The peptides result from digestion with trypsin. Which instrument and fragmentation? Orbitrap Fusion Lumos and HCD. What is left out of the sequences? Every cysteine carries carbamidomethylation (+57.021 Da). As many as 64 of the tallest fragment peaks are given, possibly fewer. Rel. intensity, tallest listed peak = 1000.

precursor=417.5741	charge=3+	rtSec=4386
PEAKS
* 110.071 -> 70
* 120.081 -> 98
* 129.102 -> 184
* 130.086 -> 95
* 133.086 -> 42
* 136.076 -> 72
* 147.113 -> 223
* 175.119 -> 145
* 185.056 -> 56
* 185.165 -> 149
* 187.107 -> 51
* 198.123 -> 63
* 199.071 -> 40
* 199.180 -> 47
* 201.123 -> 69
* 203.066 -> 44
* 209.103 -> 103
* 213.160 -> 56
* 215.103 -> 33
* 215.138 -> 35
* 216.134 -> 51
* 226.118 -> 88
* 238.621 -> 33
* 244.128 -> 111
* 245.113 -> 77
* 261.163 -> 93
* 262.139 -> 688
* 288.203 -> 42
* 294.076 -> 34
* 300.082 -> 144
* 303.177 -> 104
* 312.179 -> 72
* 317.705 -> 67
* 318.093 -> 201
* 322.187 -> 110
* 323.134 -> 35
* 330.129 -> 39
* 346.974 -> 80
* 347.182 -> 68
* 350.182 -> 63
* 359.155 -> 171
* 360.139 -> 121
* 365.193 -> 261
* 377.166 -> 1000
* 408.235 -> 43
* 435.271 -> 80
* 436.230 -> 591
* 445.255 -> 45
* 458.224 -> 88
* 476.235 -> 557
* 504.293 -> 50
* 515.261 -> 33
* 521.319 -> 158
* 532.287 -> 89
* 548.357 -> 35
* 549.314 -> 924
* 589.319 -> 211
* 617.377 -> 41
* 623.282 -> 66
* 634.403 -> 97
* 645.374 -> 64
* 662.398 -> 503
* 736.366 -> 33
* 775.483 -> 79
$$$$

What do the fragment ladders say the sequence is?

Taking the precursor at m/z 417.5741 with its charge of 3+, we get a neutral mass of 1249.700 Da.

y fragments, read from the C-terminus, starting with one water and one proton (19.018):
y1 147.113: +128.095 = K
y2 262.139: +115.026 = maybe D
y3 377.166: +115.027 = maybe D
y4 476.235: +99.069 = V
y5 589.319: +113.084 = L/I
Last y -> MH+ (whole peptide): 661.39 = an unresolved gap

b ions in order from the N-terminus, measured from a proton (1.007):
b? 365.193: +364.186 = an unresolved gap
b? 436.230: +71.037 = A
b? 549.314: +113.084 = L/I
b? 662.398: +113.084 = L/I
b? 775.483: +113.085 = L/I

Reading, N- to C-terminus: {364.186}ALLLV{115.027}{115.026}K (unresolved stretches are given as masses). Read L as L or I.

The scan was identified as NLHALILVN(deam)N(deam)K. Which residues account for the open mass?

The gap of 364.186 is NLH, calculated 364.186.
The gap of 115.027 is N(deam), calculated 115.027.
The gap of 115.026 is N(deam), calculated 115.027.
The whole peptide comes to 1249.703 Da, against 1249.700 measured.

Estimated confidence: 99%
Fragment ions: 147.11: y1+ | 262.14: y2+ | 377.17: y3+ | 476.24: y4+ | 238.62: y4++ | 589.32: y5+ | 365.19: b3+ | 436.23: b4+ | 549.31: b5+ | 662.40: b6+ | 775.48: b7+ | 129.10: y1-H2O+ | 130.09: y1-NH3+ | 244.13: y2-H2O+ | 245.11: y2-NH3+ | 359.16: y3-H2O+ | 360.14: y3-NH3+ | 458.22: y4-H2O+ | 347.18: b3-H2O+ | 532.29: b5-NH3+ | 645.37: b6-NH3+ | 408.24: a4+ | 521.32: a5+ | 634.40: a6+ | 185.17: LV-CO internal | 187.11: VN(deam)-CO internal | 209.10: HA internal | 213.16: LV internal | 215.10: VN(deam) internal | 322.19: LHA internal | 330.13: VN(deam)N(deam) internal | 435.27: LHAL internal | 110.07: imm. H